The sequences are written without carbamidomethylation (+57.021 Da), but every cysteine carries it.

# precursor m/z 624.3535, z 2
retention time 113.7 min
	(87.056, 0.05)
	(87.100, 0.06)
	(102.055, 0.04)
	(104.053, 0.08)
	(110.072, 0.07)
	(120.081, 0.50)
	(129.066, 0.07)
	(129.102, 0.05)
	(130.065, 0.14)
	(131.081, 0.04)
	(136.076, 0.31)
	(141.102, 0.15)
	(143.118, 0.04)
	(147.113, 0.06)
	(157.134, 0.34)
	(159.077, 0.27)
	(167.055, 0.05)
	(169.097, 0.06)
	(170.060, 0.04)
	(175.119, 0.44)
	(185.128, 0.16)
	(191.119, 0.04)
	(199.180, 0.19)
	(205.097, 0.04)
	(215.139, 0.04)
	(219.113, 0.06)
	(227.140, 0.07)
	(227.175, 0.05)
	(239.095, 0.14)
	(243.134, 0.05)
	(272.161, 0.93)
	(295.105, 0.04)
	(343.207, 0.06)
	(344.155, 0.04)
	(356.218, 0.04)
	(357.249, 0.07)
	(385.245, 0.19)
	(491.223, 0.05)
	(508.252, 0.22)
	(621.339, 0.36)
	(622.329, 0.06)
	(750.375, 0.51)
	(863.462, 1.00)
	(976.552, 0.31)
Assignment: TGLILEIFADR
ID confidence: confident
Modified residues: none | Molecular formula: C57H94N14O17 | Cleavages seen: 7 of 10 | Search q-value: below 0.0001 | Protein: GTPase HflX (hflX, A1B9J3) | Location: 116-126 | Species: Paracoccus denitrificans
Fragment assignments: 863.462 -> y7; 272.161 -> b3; 750.375 -> y6; 120.081 -> F immonium; 175.119 -> y1; 621.339 -> y5; 976.552 -> y8; 159.077 -> b2; 508.252 -> y4; 385.245 -> b4; 199.180 -> int. LI-CO; 357.249 -> a4; 219.113 -> int. FA; 491.223 -> y4-NH3; 243.134 -> int. LE; 227.175 -> int. LI; 215.139 -> int. LE-CO; 356.218 -> int. ILE; 131.081 -> a2; 344.155 -> y3-NH3; 191.119 -> int. FA-CO; 102.055 -> E immonium

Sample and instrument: Sample organism: Paracoccus denitrificans PD1222. Mid-exponential cells in minimal medium with succinate or glycolate; SDS lysis with heat and sonication, TCEP reduction, iodoacetamide alkylation, SP3 cleanup, trypsin digestion, C18 desalting; LC-MS/MS on Q Exactive. The sample: strain: PD1222; material: cells; time: mid-exponential phase; extract: SDS lysate, tryptic peptides (SP3). enzyme=trypsin. The instrument in this experiment was Q Exactive.